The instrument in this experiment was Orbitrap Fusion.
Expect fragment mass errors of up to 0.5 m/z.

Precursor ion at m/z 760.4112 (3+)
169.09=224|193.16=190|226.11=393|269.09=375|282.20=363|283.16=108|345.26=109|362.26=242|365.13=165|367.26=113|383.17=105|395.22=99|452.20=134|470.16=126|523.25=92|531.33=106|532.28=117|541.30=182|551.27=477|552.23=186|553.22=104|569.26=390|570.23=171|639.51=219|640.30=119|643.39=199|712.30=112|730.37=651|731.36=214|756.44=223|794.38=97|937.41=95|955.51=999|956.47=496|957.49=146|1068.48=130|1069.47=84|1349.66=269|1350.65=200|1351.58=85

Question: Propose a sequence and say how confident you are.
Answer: HMNSVPQK[Label:13C(6)15N(2)]PALIPQPTFTEK[Label:13C(6)15N(2)] (very high)

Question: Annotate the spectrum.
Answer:
y(3)++	193.16
b(2)	269.09
b(3)-H2O	365.13
y(3)-H2O or b(10)+++	367.26
b(3)	383.17
b(4)-H2O	452.20
b(4)	470.16
y(4)	532.28
b(5)-H2O	551.27
b(5)	569.26
b(5) iso1	570.23
y(6)-H2O	712.30
y(6)	730.37
y(6) iso1	731.36
b(7)	794.38
y(8)-H2O	937.41
y(8)	955.51
y(8) iso1	956.47
y(9)	1068.48
y(9) iso1	1069.47
y(12)	1349.66
y(12) iso1	1350.65